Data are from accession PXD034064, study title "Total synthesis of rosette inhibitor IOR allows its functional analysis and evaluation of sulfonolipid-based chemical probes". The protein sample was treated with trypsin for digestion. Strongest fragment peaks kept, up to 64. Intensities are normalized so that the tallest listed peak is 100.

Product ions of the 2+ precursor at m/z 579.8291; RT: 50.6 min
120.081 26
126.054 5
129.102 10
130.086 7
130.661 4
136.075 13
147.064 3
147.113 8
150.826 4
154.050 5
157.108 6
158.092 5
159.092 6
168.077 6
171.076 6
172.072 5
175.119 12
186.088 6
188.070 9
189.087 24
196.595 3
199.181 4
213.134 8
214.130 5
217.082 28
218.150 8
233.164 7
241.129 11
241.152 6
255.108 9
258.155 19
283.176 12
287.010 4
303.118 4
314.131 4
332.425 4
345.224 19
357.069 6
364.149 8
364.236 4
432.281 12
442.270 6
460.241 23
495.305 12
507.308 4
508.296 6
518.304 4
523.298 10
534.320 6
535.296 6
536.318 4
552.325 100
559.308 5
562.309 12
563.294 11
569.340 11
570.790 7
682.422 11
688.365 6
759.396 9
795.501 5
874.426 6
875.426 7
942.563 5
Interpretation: SEFLLHTIAK (near certain, 99%)
PTMs: none
Monoisotopic mass: 1157.6445 Da
Precursor error: -0.7 ppm
Matched intensity: 27%
Bond coverage: 8 of 9
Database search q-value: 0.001
Protein: Dynein (PTSG_09935, F2UNK1)
Protein positions: 2767-2776
Species: Salpingoeca rosetta
Observed mass: 1157.644 Da
Residues the ladder does not order: T7-I8
Assignments: {"217.082": "b2", "120.081": "immonium F", "189.087": "a2", "432.281": "y4", "569.340": "y5", "682.422": "y6", "129.102": "y1-H2O", "364.149": "b3", "218.150": "y2", "147.113": "y1", "130.086": "y1-NH3", "795.501": "y7", "942.563": "y8", "536.318": "y9++", "364.236": "internal-LLH"}